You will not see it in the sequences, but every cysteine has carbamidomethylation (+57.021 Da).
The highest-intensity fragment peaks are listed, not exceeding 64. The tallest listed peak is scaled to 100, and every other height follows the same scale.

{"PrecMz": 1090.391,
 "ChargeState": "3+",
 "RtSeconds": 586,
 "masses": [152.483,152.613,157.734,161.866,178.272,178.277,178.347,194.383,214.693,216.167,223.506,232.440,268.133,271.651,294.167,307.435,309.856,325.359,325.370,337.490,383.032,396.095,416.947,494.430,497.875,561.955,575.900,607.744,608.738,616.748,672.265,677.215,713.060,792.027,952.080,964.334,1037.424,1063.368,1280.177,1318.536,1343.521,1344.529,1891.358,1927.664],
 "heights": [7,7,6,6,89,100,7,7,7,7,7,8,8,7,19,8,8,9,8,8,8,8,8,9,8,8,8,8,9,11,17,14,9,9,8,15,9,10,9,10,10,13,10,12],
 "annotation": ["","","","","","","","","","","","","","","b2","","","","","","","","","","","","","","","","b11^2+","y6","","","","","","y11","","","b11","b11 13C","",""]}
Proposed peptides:
  HRPQSSDCCSQPSAGSSCCGGGSGQHSGGCC (prob. 60%)

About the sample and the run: The digesting enzyme was trypsin. Source instrument: Orbitrap Fusion Lumos.